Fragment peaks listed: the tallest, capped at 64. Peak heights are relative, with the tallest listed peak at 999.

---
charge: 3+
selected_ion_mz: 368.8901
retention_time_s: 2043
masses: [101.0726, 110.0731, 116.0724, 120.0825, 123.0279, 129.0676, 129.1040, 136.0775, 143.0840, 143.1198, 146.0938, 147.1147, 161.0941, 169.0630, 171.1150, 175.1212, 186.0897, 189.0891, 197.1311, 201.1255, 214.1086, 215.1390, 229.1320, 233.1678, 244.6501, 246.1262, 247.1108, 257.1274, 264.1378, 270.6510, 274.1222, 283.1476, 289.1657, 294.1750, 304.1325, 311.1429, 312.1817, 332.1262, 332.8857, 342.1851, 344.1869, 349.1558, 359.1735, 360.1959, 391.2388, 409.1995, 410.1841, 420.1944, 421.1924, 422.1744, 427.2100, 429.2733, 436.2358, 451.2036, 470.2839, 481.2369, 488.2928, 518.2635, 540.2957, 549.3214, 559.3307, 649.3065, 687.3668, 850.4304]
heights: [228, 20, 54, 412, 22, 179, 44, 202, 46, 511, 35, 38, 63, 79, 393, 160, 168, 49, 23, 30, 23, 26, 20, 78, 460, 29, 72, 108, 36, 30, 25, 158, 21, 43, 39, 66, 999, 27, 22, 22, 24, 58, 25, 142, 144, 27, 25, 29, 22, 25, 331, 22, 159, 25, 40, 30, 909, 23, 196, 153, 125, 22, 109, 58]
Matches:
1. KVIVFAQGDK, 0.60
Observed mass: 1103.648 Da
Identified fragments: 120.08 = immonium F; 129.10 = y1-H2O; 147.11 = y1; 518.26 = y5

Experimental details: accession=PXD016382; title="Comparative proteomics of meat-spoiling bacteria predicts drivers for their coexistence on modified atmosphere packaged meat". The sample: material: bacterial cells; medium: meat simulation medium; time: exponential growth phase. Peptides were produced with trypsin as the protease. The instrument in this experiment was Q Exactive HF-X; ions were fragmented by HCD.